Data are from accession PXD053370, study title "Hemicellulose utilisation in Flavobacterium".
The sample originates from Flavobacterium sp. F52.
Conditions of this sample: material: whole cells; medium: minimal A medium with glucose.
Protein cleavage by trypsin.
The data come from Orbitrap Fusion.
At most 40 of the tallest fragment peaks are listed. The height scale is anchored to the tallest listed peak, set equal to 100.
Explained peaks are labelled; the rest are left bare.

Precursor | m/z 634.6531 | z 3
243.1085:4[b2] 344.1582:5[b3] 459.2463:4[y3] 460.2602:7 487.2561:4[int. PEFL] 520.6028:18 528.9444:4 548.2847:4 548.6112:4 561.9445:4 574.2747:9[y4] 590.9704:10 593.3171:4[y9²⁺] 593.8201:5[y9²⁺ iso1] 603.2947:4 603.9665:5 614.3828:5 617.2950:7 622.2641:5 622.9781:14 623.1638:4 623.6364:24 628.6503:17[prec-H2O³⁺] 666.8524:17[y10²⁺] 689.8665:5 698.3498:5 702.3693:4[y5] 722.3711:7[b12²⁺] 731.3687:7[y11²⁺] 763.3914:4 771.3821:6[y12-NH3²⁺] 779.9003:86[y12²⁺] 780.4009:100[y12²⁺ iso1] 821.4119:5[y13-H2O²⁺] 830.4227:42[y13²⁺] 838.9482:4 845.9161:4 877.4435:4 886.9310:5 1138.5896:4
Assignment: NQTPEFLQEIKDHFR
Match confidence: very high, 99%
Calculated monoisotopic mass: 1900.9432 Da
Matched intensity: 68%
Observed mass: 1900.937 Da
Stretches of unproven order: N1-Q2, L7-I10, H13-R15